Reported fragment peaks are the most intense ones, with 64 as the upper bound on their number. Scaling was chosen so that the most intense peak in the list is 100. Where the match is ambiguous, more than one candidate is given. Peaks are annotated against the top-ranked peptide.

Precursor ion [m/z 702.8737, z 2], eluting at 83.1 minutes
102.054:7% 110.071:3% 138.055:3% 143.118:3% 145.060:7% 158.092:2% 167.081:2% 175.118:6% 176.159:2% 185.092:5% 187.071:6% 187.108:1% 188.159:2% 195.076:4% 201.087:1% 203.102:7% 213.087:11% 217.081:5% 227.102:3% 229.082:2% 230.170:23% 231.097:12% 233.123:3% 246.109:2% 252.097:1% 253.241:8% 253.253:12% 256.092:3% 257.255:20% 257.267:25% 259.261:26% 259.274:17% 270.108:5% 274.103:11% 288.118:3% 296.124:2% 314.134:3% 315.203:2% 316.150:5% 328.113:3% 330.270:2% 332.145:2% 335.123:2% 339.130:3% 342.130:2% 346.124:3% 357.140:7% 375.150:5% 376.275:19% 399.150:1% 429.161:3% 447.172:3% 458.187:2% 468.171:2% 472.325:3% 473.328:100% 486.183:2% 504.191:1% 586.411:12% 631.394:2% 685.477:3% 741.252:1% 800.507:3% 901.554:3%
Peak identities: y1 376.275; y2 473.328; y3 586.411; y4 685.477; y5 800.507; y6 901.554; b2 145.060; b3 274.103; b4 375.150; b5 504.191; b3-18 256.092; b4-18 357.140; b5-18 486.183; a3 246.109; internal-GET-18 270.108; internal-GET 288.118; internal-TET-18 314.134; internal-TDV 316.150; internal-ETD-18 328.113; internal-TET 332.145; internal-ETD 346.124; internal-TETD 447.172; E immonium 102.054; tag ion 230.170
Candidates:
1) SGETETDVIPK[TMT6plex] (99%)
Modifications: a TMT 6/10/11-plex tag on K11
Formula: C57[13C]4H102N13[15N]O23
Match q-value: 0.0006

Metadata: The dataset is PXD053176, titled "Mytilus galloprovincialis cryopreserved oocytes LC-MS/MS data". Sample species: Mytilus galloprovincialis. Recorded for this sample: material: oocytes; multiplexed conditions: seawater control, DMSO 1.5 M, ethylene glycol 1.5 M, each cryoprotectant with flash freezing or monitored slow freezing; fraction: 1. Protease used: trypsin. The instrument in this experiment was LTQ Orbitrap Elite.